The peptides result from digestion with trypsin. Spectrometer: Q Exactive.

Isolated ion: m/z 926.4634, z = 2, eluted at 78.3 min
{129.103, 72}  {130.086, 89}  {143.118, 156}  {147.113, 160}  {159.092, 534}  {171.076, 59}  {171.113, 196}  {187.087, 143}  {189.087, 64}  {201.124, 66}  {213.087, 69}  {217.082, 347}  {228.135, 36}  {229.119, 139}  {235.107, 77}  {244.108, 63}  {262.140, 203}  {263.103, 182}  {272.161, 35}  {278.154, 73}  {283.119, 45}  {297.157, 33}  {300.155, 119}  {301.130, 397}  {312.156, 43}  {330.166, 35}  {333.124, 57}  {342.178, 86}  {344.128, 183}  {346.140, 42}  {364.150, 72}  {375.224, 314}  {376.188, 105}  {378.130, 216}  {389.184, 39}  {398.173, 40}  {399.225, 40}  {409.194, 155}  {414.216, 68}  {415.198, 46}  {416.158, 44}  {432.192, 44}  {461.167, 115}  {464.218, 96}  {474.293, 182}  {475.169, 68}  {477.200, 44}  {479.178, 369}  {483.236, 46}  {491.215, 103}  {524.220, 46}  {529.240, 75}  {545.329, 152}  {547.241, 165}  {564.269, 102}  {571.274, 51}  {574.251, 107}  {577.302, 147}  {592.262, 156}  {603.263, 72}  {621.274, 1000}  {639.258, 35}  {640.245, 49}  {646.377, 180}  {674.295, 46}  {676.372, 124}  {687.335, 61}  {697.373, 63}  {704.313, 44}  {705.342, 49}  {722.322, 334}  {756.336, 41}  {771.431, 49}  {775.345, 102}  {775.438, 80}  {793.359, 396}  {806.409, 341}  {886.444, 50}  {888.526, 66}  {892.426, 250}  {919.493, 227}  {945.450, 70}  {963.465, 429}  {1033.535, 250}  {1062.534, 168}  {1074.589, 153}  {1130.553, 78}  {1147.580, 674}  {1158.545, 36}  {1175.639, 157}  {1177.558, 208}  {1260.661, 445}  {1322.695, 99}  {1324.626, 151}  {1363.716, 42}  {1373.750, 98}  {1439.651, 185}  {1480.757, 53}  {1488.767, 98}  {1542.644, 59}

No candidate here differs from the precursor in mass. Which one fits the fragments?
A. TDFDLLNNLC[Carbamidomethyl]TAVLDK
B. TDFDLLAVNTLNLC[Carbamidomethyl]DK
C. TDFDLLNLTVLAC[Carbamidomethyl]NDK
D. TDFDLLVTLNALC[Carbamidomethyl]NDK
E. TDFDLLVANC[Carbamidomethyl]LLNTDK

Answer: A
The b and y ions that match come to 18 for A, 11 for B, 13 for C, 12 for D and 11 for E.

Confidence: almost certain
Annotation: y10 = 1147.58; y11 = 1260.66; b4 = 479.18; b2 = 217.08; y7 = 806.41; y3 = 375.22; y9 = 1033.54; y8 = 919.49; internal DFD = 378.13; y2 = 262.14; y4 = 474.29; y6 = 646.38; y1 = 147.11; b5 = 592.26; y5 = 545.33; b4-18 = 461.17; b5-18 = 574.25; internal FDL = 376.19; internal DFDL = 491.22; a5 = 564.27; y13 = 1488.77; y12 = 1373.75; y1-17 = 130.09; internal LNN = 342.18; y10-17 = 1130.55; y1-18 = 129.10; b3 = 364.15; a2 = 189.09; b6-18 = 687.34; internal C[Carbamidomethyl]TA = 333.12; b6 = 705.34; internal C[Carbamidomethyl]TAV = 432.19; b3-18 = 346.14; internal AVLD = 399.23; internal TAV = 272.16
Probably co-isolated: GGWLDFDVAVATPDMMK (2+), giving y2 = 278.15; b3 = 301.13; y3 = 409.19; b4 = 414.22; y4 = 524.22; b5 = 529.24; y5 = 621.27; y6 = 722.32; y7 = 793.36; y8 = 892.43; y9 = 963.47; y10 = 1062.53; y11 = 1177.56; y12 = 1324.63; y13 = 1439.65